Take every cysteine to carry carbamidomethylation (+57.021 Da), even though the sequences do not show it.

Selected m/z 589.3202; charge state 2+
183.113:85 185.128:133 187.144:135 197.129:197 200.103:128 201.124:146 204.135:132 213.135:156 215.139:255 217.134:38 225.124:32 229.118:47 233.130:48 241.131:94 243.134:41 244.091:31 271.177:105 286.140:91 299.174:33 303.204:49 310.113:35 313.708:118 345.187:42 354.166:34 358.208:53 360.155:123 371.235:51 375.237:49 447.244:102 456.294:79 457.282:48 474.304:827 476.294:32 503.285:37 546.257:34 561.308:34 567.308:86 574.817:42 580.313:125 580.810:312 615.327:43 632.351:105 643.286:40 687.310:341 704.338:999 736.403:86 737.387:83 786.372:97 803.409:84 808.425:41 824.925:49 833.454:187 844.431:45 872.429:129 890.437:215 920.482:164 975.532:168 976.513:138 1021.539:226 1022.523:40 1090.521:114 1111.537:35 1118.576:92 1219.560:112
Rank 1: RTSPFDVSIR (prob. 99%)
Mods: none; Elemental formula: C51H84N16O16; Calculated monoisotopic mass: 1176.6251 Da; Explained intensity: 60%; Bond coverage: 7 of 9; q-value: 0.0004; Measured neutral mass: 1176.626 Da; Residues whose order the peaks leave open: F5-D6, I9-R10
Fragment assignments: 183.113 int(SI-H2O), 201.124 int(SI), 241.131 b2-NH3, 271.177 y2-NH3, 286.140 int(TSP), 345.187 b3, 358.208 y3-NH3, 360.155 int(PFD), 375.237 y3, 456.294 y4-H2O, 457.282 y4-NH3, 474.304 y4, 546.257 int(PFDVS), 580.313 parent-H2O++, 580.810 parent-NH3++, 687.310 b6-NH3, 704.338 b6, 736.403 y6, 786.372 b7-NH3, 803.409 b7, 833.454 y7, 872.429 b8-H2O, 890.437 b8, 920.482 y8, 1021.539 y9

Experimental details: Proteolysis: trypsin. Recorded with HCD fragmentation (instrument: Q Exactive).